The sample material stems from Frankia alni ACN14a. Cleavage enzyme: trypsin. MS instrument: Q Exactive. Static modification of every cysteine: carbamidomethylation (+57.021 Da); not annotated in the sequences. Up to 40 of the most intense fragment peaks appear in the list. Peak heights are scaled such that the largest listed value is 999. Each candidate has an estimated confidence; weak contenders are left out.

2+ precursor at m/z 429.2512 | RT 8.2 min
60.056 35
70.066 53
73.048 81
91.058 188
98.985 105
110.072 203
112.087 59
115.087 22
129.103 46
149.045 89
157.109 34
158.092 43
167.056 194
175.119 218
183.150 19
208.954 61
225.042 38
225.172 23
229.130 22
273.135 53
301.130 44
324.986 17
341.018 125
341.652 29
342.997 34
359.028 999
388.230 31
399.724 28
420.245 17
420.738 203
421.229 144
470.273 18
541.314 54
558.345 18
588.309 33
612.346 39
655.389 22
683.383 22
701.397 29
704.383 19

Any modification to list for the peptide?
No.

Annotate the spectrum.
175.119 is y1, 388.230 is y4, 588.309 is y6, 701.397 is y7, 470.273 is b4, 541.314 is b5, 612.346 is b6, 683.383 is b7, 157.109 is y1-H2O, 158.092 is y1-NH3, 229.130 is y2-NH3, 655.389 is a7, 420.245 is precursor-H2O^2, 420.738 is precursor-NH3^2, 112.087 is R-NH3 immonium

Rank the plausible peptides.
RLAEAAAR - very high, 99%

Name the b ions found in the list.
b4, b5, b6 and b7.